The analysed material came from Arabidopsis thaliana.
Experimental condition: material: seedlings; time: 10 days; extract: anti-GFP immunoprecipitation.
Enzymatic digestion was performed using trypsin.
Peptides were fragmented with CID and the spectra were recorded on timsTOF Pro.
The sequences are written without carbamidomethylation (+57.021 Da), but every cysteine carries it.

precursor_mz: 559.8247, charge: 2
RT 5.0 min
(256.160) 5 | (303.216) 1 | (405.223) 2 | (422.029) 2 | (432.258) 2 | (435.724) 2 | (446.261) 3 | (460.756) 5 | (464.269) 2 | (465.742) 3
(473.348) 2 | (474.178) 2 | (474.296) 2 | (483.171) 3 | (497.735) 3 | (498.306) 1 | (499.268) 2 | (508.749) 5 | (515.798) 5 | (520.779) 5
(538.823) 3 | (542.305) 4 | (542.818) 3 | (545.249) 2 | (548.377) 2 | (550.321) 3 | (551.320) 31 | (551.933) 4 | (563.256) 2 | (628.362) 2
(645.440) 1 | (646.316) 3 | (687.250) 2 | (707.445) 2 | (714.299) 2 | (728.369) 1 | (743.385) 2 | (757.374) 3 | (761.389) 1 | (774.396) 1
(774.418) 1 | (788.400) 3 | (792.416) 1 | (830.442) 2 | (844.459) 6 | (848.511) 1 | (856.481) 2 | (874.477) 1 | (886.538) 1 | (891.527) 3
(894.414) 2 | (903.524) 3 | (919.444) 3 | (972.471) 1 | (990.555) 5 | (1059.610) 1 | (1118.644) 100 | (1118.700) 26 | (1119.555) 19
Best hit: KSEEATKVVK (secure, 99%)
Modified residues: none
Monoisotopic mass: 1117.6343 Da
Backbone bonds with an ion: 6 of 9
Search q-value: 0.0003
Peak labels:
| m/z | ion |
|---|---|
| 473.348 | y4 |
| 645.440 | y6 |
| 903.524 | y8 |
| 990.555 | y9 |
| 545.249 | b5 |
| 646.316 | b6 |
| 774.396 | b7 |
| 757.374 | b7-NH3 |
| 551.320 | precursor-NH3++ |